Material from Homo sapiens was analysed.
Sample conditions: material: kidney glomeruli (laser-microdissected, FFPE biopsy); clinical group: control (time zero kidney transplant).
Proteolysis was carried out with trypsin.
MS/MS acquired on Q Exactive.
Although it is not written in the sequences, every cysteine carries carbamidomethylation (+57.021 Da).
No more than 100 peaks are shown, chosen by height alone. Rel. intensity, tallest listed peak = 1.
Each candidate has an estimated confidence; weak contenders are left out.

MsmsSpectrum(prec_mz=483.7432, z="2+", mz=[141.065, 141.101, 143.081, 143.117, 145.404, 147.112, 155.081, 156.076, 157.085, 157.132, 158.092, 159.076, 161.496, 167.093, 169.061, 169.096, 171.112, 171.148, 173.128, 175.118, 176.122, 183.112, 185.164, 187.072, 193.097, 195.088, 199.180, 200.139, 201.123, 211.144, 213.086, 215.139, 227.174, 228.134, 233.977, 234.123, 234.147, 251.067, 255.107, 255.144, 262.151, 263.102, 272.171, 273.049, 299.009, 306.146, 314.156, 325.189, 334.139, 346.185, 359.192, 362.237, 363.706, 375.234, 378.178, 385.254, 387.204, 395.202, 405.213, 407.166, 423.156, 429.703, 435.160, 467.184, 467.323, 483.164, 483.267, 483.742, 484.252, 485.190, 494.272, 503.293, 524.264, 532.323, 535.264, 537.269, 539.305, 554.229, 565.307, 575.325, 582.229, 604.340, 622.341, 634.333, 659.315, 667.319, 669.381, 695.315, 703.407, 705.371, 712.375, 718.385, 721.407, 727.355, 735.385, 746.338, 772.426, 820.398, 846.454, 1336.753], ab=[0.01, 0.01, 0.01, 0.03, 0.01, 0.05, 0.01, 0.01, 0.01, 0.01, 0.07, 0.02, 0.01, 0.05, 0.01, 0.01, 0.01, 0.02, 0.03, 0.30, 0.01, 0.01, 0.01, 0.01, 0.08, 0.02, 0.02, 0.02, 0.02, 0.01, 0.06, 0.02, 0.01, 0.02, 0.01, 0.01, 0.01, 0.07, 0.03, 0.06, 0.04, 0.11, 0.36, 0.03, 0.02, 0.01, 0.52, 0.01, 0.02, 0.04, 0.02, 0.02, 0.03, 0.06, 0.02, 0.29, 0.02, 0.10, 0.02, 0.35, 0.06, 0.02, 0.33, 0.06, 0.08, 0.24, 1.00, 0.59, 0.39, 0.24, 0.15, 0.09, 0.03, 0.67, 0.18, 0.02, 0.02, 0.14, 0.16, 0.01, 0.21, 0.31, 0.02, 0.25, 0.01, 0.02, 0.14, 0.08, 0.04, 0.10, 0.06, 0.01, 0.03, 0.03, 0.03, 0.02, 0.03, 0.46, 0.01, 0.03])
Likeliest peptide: (pyro)-QEGHFLPR
Chance of being right: 99%
PTMs: cyclisation to pyroglutamate on the N-terminus; Precursor error: -0.1 ppm; Intensity explained: 37%; From protein: Partitioning defective 3 homolog B (PARD3B, Q8TEW8); Location: 469-476; Species: Homo sapiens; Residues the ladder does not order: Q1-E2
Peak assignments:
158.092  y1-NH3
175.118  y1
176.122  y1 isotope
213.086  a2
255.144  y2-NH3
272.171  y2
363.706  y6++
385.254  y3
407.166  a4
435.160  b4
483.742  p++
532.323  y4
582.229  b5
667.319  a6
669.381  y5
695.315  b6